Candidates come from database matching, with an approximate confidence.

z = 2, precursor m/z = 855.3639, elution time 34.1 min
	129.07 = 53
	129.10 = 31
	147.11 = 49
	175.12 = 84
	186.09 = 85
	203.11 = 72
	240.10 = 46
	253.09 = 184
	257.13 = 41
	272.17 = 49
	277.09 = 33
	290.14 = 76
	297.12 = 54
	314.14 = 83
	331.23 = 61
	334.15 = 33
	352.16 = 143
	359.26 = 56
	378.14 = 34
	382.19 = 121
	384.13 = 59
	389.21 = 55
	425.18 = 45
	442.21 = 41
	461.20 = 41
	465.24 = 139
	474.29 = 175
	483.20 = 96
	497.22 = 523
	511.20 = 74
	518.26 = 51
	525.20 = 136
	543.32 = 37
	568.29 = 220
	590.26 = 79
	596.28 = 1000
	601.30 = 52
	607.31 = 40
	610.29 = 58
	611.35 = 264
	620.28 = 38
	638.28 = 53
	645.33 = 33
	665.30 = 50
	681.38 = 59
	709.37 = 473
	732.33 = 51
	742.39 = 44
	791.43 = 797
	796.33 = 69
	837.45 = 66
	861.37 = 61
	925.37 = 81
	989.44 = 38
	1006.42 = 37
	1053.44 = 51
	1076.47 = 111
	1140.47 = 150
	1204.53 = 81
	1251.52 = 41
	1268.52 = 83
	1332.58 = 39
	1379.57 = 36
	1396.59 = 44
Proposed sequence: GAGQQQSQEMM(+15.99)EVDR 90%; else GAGQQQSQEM(+15.99)MEVDR 10%
These differ only in where the modification sits.
Modified residues: oxidation on M11; Formula: C65H108N22O28S2; Calculated mass: 1708.7145 Da; Mass error: -0.7 ppm; Intensity explained: 22%; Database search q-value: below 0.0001; Source protein: Protein phosphatase 1 regulatory subunit 7 (Ppp1r7, Q3UM45); Position in protein: 6-20; Measured neutral mass: 1708.713 Da
Identified fragments, assuming the first: {"y1+": 175.12, "y2+": 290.14, "y3+": 389.21, "y4+": 518.26, "y5+": 665.30, "y6+": 796.33, "y7+": 925.37, "y8+": 1053.44, "y9+": 1140.47, "y10+": 1268.52, "y11+": 1396.59, "b2+": 129.07, "b3+": 186.09, "b4+": 314.14, "b5+": 442.21, "y6-CH4SO+": 732.33, "y7-CH4SO+": 861.37, "y8-CH4SO+": 989.44, "y9-CH4SO+": 1076.47, "y10-CH4SO+": 1204.53, "y11-CH4SO+": 1332.58, "y11-NH3+": 1379.57, "b4-NH3+": 297.12, "b5-NH3+": 425.18}

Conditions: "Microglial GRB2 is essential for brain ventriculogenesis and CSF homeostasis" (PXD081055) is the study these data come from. The sample is from Mus musculus. Sample details: material: whole brain; genotype: wild type (Grb2 fl/fl control). Proteins were proteolysed with trypsin. Instrument = Q Exactive Plus; fragmentation = HCD.